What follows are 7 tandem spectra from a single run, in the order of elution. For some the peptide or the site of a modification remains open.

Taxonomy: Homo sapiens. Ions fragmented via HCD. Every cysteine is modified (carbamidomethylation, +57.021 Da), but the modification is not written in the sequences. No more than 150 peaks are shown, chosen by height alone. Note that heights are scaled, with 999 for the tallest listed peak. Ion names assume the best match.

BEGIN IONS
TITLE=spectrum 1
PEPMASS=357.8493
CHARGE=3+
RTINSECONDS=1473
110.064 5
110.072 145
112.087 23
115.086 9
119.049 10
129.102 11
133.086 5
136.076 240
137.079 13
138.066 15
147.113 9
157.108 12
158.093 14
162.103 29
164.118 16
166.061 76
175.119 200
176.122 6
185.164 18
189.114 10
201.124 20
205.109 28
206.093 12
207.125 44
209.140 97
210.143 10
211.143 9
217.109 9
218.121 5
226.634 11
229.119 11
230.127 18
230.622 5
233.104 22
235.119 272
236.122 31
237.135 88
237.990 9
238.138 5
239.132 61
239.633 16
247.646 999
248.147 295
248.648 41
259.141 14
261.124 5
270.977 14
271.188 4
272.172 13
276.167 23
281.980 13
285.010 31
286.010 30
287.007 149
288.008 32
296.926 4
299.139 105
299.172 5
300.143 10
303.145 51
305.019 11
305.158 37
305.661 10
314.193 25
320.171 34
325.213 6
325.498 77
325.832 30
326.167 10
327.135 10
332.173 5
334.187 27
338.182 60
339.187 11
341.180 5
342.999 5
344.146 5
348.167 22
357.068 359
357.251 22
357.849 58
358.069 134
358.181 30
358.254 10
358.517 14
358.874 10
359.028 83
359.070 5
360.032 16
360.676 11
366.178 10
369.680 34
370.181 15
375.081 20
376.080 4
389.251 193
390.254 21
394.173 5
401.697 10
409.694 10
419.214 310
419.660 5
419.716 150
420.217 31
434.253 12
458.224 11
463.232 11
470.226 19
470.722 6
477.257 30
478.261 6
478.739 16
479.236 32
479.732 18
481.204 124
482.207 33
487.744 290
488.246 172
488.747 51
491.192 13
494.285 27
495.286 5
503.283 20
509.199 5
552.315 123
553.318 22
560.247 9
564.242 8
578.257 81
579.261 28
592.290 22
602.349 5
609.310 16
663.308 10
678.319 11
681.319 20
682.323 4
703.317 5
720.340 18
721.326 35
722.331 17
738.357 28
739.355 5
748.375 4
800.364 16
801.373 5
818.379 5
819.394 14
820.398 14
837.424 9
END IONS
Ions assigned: 175.119 (y1 +R); 494.285 (y3 +YR); 247.646 (y3^2+); 609.310 (y4 +D); 305.158 (y4^2+); 738.357 (y5 +E); 369.680 (y5^2+); 837.424 (y6 +V); 419.214 (y6^2+); 487.744 (y7^2+ +H); 325.498 (y7^3+); 235.119 (b2 +PH); 334.187 (b3 +V); 463.232 (b4 +E); 578.257 (b5 +D); 157.108 (y1-H2O); 158.093 (y1-NH3); 314.193 (y2-NH3); 477.257 (y3-NH3); 239.132 (y3-NH3^2+); 592.290 (y4-NH3); 720.340 (y5-H2O); 721.326 (y5-NH3); 360.676 (y5-H2O^2+); 478.739 (y7-H2O^2+); 217.109 (b2-H2O); 560.247 (b5-H2O); 207.125 (a2); 357.849 (p^3+); 201.124 (internal-VE-CO); 209.140 (internal-HV-CO); 229.119 (internal-VE); 237.135 (internal-HV); 320.171 (internal-YR); 344.146 (internal-VED); 348.167 (internal-HVE-H2O); 366.178 (internal-HVE); 481.204 (internal-HVED); 564.242 (internal-EDYR); 110.072 (imm(H)); 112.087 (imm(R-NH3)); 136.076 (imm(Y)); 137.079 (imm(Y) isotope); 176.122 (y1 isotope); 210.143 (internal-HV-CO isotope); 236.122 (b2 isotope); 238.138 (internal-HV isotope); 239.633 (y3-NH3^2+ isotope); 248.147 (y3^2+ isotope); 248.648 (y3^2+ 2nd isotope); 305.661 (y4^2+ isotope); 325.832 (y7^3+ isotope); 326.167 (y7^3+ 2nd isotope); 358.181 (p^3+ isotope); 358.517 (p^3+ 2nd isotope); 370.181 (y5^2+ isotope); 419.716 (y6^2+ isotope); 420.217 (y6^2+ 2nd isotope); 478.261 (y3-NH3 isotope); 482.207 (internal-HVED isotope); 488.246 (y7^2+ isotope); 488.747 (y7^2+ 2nd isotope); 495.286 (y3 isotope); 579.261 (b5 isotope); 722.331 (y5-NH3 isotope); 739.355 (y5 isotope)
Best candidate: PHVEDYRR
Assignment confidence: high
Precursor error: +0.3 ppm
Species: Homo sapiens

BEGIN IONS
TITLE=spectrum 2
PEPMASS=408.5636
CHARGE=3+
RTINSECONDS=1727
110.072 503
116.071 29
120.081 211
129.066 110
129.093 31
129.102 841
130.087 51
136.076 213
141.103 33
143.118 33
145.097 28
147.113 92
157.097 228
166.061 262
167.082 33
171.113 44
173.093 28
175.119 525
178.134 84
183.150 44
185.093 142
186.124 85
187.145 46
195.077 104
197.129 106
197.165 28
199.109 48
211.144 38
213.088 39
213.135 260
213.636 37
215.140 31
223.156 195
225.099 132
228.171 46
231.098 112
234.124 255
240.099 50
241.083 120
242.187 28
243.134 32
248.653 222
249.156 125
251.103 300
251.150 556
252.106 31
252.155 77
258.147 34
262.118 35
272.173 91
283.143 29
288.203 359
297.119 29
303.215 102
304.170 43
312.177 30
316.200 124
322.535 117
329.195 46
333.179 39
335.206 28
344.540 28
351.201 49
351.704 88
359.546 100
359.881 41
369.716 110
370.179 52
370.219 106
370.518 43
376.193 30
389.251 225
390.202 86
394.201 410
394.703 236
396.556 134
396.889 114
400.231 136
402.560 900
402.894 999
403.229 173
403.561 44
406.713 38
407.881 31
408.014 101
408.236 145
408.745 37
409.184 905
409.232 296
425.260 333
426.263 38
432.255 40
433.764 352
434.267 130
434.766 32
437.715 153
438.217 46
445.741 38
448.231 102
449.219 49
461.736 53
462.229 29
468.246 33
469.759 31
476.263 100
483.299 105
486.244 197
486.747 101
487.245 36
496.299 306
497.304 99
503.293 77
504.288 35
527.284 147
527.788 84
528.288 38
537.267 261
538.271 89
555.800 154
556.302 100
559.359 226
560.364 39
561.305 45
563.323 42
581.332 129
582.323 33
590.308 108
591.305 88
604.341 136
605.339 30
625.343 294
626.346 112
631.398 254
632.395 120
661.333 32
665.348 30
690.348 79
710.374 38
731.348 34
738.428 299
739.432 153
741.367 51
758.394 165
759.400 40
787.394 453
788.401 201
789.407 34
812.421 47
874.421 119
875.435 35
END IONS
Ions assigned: 175.119 (y1 +R); 288.203 (y2 +I); 425.260 (y3 +H); 213.135 (y3^2+); 496.299 (y4 +A); 248.653 (y4^2+); 625.343 (y5 +E); 738.428 (y6 +L); 369.716 (y6^2+); 433.764 (y7^2+ +K); 483.299 (y8^2+ +V); 322.535 (y8^3+); 304.170 (y5-H2O^2+); 241.083 (b2-H2O); 468.246 (b4-H2O); 581.332 (b5-H2O); 710.374 (b6-H2O); 231.098 (a2); 402.560 (p-H2O^3+); 110.072 (imm(H)); 213.636 (y3^2+ isotope); 249.156 (y4^2+ isotope); 370.219 (y6^2+ isotope); 402.894 (p-H2O^3+ isotope); 403.229 (p-H2O^3+ 2nd isotope); 403.561 (p-H2O^3+ 3rd isotope); 426.263 (y3 isotope); 434.267 (y7^2+ isotope); 434.766 (y7^2+ 2nd isotope); 497.304 (y4 isotope); 626.346 (y5 isotope); 739.432 (y6 isotope)
Best candidate: EEVKLEAHIR
Assignment confidence: fairly high
Precursor error: +1.6 ppm

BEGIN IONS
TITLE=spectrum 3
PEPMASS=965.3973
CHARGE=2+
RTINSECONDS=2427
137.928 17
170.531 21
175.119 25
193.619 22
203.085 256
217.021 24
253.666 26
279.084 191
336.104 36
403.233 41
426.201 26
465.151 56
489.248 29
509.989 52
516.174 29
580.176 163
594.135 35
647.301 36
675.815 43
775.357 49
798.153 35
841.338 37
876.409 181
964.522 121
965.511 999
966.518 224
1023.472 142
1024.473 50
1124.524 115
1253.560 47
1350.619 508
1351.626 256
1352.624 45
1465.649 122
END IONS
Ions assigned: 175.119 (y1 +R); 403.233 (y3 +ID); 647.301 (y5 +ED); 775.357 (y6 +Q); 876.409 (y7 +T); 1023.472 (y8 +F); 1124.524 (y9 +T); 1253.560 (y10 +E); 1350.619 (y11 +P); 675.815 (y11^2+); 1465.649 (y12 +D); 279.084 (b2 +M(+15.99)M); 336.104 (b3 +G); 465.151 (b4 +E); 580.176 (b5 +D); 516.174 (b5-CH4SO); 1024.473 (y8 isotope); 1351.626 (y11 isotope); 1352.624 (y11 2nd isotope)
Best candidate: M(+15.99)MGEDPETFTQEDIDR
Assignment confidence: low
Alternatives: MM(+15.99)GEDPETFTQEDIDR (low)
Species: Homo sapiens

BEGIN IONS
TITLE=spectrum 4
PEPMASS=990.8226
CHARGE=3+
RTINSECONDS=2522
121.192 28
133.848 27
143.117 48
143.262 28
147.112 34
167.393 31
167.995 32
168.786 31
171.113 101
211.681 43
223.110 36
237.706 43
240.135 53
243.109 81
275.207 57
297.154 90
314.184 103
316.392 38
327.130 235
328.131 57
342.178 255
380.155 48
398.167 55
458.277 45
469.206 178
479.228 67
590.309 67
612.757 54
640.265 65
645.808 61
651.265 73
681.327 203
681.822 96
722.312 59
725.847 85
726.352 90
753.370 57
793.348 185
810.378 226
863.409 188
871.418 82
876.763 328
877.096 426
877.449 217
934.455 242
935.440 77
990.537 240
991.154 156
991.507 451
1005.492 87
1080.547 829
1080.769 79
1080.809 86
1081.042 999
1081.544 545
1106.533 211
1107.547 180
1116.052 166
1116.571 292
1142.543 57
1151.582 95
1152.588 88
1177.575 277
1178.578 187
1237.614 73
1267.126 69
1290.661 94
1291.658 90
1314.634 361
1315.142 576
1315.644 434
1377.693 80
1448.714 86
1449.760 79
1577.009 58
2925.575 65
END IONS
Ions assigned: 147.112 (y1 +K); 275.207 (y2 +K); 590.309 (y5 +DAE); 863.409 (y8 +GSE); 934.455 (y9 +A); 1005.492 (y10 +A); 1106.533 (y11 +T); 1177.575 (y12 +A); 1290.661 (y13 +L); 1377.693 (y14 +S); 1448.714 (y15 +A); 1080.547 (y24^2+); 1116.052 (y25^2+ +A); 1151.582 (y26^2+ +A); 1237.614 (y28^2+ +GD); 1314.634 (y30^2+ +PG); 171.113 (b2 +VA); 342.178 (b4 +GN); 810.378 (b10); 479.228 (b6-NH3); 651.265 (b8-NH3); 722.312 (b9-NH3); 793.348 (b10-NH3); 143.117 (a2); 314.184 (a4); 240.135 (internal-AAP); 243.109 (internal-AGN); 327.130 (internal-PGGD); 398.167 (internal-PGGDA); 469.206 (internal-PGGDAA); 328.131 (internal-PGGD isotope); 1081.042 (y24^2+ isotope); 1081.544 (y24^2+ 2nd isotope); 1178.578 (y12 isotope); 1291.658 (y13 isotope); 1315.142 (y30^2+ isotope); 1315.644 (y30^2+ 2nd isotope)
Best candidate: VAGNPGGDAAPAATGTAAAASLATAAGSEDAEKK isolated at M+1
Assignment confidence: fairly high
Species: Homo sapiens

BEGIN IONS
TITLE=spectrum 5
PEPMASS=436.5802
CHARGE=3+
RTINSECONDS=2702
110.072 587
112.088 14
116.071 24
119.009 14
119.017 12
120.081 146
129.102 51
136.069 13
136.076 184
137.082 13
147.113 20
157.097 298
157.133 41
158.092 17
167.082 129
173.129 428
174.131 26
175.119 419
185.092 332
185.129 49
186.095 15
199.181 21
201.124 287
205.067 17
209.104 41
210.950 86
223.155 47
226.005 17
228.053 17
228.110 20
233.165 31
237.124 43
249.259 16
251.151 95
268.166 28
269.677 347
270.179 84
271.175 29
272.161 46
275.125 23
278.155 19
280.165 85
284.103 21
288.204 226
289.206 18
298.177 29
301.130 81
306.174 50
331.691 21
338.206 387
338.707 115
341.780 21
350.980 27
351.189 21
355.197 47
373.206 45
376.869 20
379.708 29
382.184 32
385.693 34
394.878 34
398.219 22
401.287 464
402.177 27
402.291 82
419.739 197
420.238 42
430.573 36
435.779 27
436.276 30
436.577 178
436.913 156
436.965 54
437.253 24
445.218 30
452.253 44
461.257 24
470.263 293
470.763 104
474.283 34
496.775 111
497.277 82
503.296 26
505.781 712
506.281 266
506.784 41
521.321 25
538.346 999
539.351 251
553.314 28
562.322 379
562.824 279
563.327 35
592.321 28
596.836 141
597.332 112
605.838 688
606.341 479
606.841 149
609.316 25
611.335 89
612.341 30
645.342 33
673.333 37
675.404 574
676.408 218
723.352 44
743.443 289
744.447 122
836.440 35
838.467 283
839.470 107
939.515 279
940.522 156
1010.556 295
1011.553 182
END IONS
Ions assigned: 175.119 (y1 +R); 288.204 (y2 +I); 401.287 (y3 +I); 538.346 (y4 +H); 269.677 (y4^2+); 675.404 (y5 +H); 338.206 (y5^2+); 838.467 (y6 +Y); 419.739 (y6^2+); 939.515 (y7 +T); 1010.556 (y8 +A); 505.781 (y8^2+); 562.322 (y9^2+ +L); 605.838 (y10^2+ +S); 185.092 (b2 +PS); 298.177 (b3 +L); 470.263 (b5 +AT); 385.693 (b7^2+ +YH); 158.092 (y1-NH3); 271.175 (y2-NH3); 521.321 (y4-NH3); 461.257 (y7-H2O^2+); 496.775 (y8-H2O^2+); 553.314 (y9-H2O^2+); 596.836 (y10-H2O^2+); 167.082 (b2-H2O); 280.165 (b3-H2O); 452.253 (b5-H2O); 445.218 (b8-H2O^2+); 157.097 (a2); 430.573 (p-H2O^3+); 436.577 (p^3+); 157.133 (internal-LA-CO); 173.129 (internal-SL-CO); 185.129 (internal-LA); 201.124 (internal-SL); 223.155 (internal-HI-CO); 251.151 (internal-HI); 272.161 (internal-SLA); 275.125 (internal-HH); 301.130 (internal-YH); 373.206 (internal-SLAT); 402.177 (internal-TYH); 110.072 (imm(H)); 112.088 (imm(R-NH3)); 136.076 (imm(Y)); 174.131 (internal-SL-CO isotope); 186.095 (b2 isotope); 270.179 (y4^2+ isotope); 289.206 (y2 isotope); 338.707 (y5^2+ isotope); 402.291 (y3 isotope); 420.238 (y6^2+ isotope); 436.913 (p^3+ isotope); 497.277 (y8-H2O^2+ isotope); 506.281 (y8^2+ isotope); 506.784 (y8^2+ 2nd isotope); 539.351 (y4 isotope); 562.824 (y9^2+ isotope); 563.327 (y9^2+ 2nd isotope); 597.332 (y10-H2O^2+ isotope); 606.341 (y10^2+ isotope); 606.841 (y10^2+ 2nd isotope); 676.408 (y5 isotope); 839.470 (y6 isotope); 940.522 (y7 isotope); 1011.553 (y8 isotope)
Best candidate: PSLATYHHIIR
Assignment confidence: high
Precursor error: +3.2 ppm
Species: Homo sapiens

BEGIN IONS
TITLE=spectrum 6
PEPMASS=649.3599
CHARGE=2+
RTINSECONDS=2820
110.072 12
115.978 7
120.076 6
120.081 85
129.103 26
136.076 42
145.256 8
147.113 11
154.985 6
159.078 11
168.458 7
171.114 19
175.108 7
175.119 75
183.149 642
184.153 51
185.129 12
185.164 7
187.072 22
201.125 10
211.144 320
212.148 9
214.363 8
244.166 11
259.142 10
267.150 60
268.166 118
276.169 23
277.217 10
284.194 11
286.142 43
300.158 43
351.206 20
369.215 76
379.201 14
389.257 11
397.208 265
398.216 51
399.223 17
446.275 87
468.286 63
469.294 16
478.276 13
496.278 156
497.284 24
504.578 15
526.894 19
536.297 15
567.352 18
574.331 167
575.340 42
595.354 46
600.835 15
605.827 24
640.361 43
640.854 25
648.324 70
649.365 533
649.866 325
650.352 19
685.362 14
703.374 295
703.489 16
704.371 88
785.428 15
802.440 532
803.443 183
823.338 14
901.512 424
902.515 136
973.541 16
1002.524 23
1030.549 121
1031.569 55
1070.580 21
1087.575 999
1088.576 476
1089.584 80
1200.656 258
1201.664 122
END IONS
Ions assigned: 175.119 (y1 +R); 276.169 (y2 +T); 446.275 (y4 +GI); 574.331 (y5 +Q); 703.374 (y6 +E); 802.440 (y7 +V); 901.512 (y8 +V); 1030.549 (y9 +E); 1087.575 (y10 +G); 1200.656 (y11 +L); 600.835 (y11^2+); 211.144 (b2 +PL); 268.166 (b3 +G); 397.208 (b4 +E); 496.278 (b5 +V); 259.142 (y2-NH3); 685.362 (y6-H2O); 379.201 (b4-H2O); 183.149 (a2); 369.215 (a4); 468.286 (a5); 640.361 (p-H2O^2+); 640.854 (p-NH3^2+); 649.365 (p^2+); 159.078 (internal-GE-CO); 171.114 (internal-LG); 187.072 (internal-GE); 286.142 (internal-GEV); 300.158 (internal-LGE); 399.223 (internal-LGEV); 184.153 (a2 isotope); 212.148 (b2 isotope); 497.284 (b5 isotope); 575.340 (y5 isotope); 649.866 (p^2+ isotope); 704.371 (y6 isotope); 803.443 (y7 isotope); 902.515 (y8 isotope); 1088.576 (y10 isotope); 1089.584 (y10 2nd isotope); 1201.664 (y11 isotope)
Best candidate: PLGEVVEQGITR
Assignment confidence: high
Precursor error: +1.1 ppm
Species: Homo sapiens

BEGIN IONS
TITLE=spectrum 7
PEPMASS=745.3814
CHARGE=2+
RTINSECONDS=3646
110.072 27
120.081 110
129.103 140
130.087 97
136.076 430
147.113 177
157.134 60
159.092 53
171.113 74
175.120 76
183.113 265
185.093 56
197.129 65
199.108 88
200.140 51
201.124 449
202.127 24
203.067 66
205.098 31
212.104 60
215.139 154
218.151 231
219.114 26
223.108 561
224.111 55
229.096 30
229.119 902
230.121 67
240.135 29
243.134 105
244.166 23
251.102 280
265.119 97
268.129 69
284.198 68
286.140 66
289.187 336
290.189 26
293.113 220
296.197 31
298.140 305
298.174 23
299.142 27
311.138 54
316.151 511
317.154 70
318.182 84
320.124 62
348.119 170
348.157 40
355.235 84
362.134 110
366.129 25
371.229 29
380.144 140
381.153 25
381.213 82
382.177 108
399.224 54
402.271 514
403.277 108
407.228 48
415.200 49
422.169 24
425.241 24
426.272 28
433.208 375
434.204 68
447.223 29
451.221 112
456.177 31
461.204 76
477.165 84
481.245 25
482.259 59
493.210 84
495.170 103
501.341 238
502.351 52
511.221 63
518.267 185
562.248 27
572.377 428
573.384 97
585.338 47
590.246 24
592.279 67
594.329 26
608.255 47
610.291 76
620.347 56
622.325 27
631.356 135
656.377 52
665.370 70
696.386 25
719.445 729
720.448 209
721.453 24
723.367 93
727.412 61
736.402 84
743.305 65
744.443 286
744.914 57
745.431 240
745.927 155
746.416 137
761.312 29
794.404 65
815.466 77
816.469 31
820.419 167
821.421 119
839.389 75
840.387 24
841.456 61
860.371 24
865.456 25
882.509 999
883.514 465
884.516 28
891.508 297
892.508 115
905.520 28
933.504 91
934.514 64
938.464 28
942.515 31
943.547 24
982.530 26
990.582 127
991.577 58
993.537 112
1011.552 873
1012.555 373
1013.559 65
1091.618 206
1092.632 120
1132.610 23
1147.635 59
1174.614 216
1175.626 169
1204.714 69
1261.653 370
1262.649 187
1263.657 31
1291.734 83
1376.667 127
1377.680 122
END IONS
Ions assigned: 147.113 (y1 +K); 218.151 (y2 +A); 289.187 (y3 +A); 402.271 (y4 +L); 501.341 (y5 +V); 572.377 (y6 +A); 719.445 (y7 +F); 882.509 (y8 +Y); 1011.552 (y9 +E); 1174.614 (y10 +Y); 1261.653 (y11 +S); 1376.667 (y12 +D); 229.119 (b2 +LD); 316.151 (b3 +S); 608.255 (b5 +YE); 129.103 (y1-H2O); 130.087 (y1-NH3); 200.140 (y2-H2O); 993.537 (y9-H2O); 622.325 (y11-H2O^2+); 298.140 (b3-H2O); 461.204 (b4-H2O); 590.246 (b5-H2O); 201.124 (a2); 171.113 (internal-AV); 203.067 (internal-DS); 219.114 (internal-FA); 223.108 (internal-SY-CO); 251.102 (internal-SY); 265.119 (internal-YE-CO); 284.198 (internal-AVL); 293.113 (internal-YE); 311.138 (internal-YF); 318.182 (internal-FAV); 348.119 (internal-DSY-H2O); 355.235 (internal-AVLA); 362.134 (internal-SYE-H2O); 366.129 (internal-DSY); 380.144 (internal-SYE); 382.177 (internal-YFA); 456.177 (internal-YEY); 481.245 (internal-YFAV); 495.170 (internal-DSYE); 511.221 (internal-EYFA); 120.081 (imm(F)); 136.076 (imm(Y)); 202.127 (a2 isotope); 224.111 (internal-SY-CO isotope); 230.121 (b2 isotope); 290.189 (y3 isotope); 299.142 (b3-H2O isotope); 317.154 (b3 isotope); 403.277 (y4 isotope); 573.384 (y6 isotope); 720.448 (y7 isotope); 721.453 (y7 2nd isotope); 883.514 (y8 isotope); 884.516 (y8 2nd isotope); 1012.555 (y9 isotope); 1013.559 (y9 2nd isotope); 1175.626 (y10 isotope); 1262.649 (y11 isotope); 1263.657 (y11 2nd isotope); 1377.680 (y12 isotope)
Best candidate: LDSYEYFAVLAAK
Assignment confidence: high
Precursor error: -1.2 ppm
Species: Homo sapiens